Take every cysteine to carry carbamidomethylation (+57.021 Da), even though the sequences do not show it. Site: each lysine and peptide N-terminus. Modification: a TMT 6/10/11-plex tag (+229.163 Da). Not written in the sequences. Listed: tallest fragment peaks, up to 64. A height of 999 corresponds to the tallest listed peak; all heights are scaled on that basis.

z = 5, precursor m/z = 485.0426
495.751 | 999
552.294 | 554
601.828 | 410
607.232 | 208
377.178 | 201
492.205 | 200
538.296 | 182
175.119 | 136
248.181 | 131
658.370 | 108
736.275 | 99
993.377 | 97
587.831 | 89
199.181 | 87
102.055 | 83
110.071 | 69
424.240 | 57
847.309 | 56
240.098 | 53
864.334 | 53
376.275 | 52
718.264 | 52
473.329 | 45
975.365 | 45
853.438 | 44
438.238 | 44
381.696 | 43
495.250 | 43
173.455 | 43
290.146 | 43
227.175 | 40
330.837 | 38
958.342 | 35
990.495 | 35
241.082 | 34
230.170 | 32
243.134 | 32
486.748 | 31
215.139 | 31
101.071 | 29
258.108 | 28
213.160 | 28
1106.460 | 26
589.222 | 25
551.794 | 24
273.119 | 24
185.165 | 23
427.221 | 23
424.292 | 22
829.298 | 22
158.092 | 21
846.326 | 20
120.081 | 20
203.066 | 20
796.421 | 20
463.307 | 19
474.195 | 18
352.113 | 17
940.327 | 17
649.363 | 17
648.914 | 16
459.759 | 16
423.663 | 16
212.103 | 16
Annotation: y1+ +R 175.12, y2+ +D 290.15, y3+ +S 377.18, y4+ +D 492.21, y5+ +D 607.23, y6+ +E 736.28, y7+ +Q 864.33, y8+ +E 993.38, y9+ +I 1106.46, b6++ 381.70, b7++ +L 438.24, b8+ +D 990.50, b8++ 495.75, b8+++ 330.84, b9++ +I 552.29, b10++ +V 601.83, b11++ +I 658.37, y1-NH3+ 158.09, y2-NH3+ 273.12, y4-H2O+ 474.20, y5-H2O+ 589.22, y6-H2O+ 718.26, y7-H2O+ 846.33, y7-NH3+ 847.31, y7-H2O++ 423.66, y8-H2O+ 975.37, b8-H2O++ 486.75, b11-H2O++ 649.36, int(IV-CO) 185.17, int(II-CO) 199.18, int(DS) 203.07, int(IV) 213.16, int(IE-CO) 215.14, int(II) 227.18, int(EQ-H2O) 240.10, int(IE) 243.13, int(EQ) 258.11, Q immonium 101.07, E immonium 102.06, H immonium 110.07, tag ion 230.17
Ranking:
  HGSHGGLDIVIIEQEDDSDR: 99%
Calculated mass: 2420.1771 Da | Precursor error: -0.2 ppm | Explained intensity: 81% | Protein match: Semenogelin-1 (SEMG1, P04279) | Position in protein: 428-447 | Taxon: Homo sapiens

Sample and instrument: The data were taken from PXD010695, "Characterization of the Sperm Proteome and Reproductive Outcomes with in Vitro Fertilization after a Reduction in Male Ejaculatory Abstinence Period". The biological source of the sample is Homo sapiens. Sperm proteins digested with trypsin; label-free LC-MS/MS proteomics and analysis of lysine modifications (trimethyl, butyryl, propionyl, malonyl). The sample: material: sperm from semen; clinical group: normal. Digestion of the proteins employed trypsin. The instrument in this experiment was Orbitrap Fusion; ions were fragmented by HCD.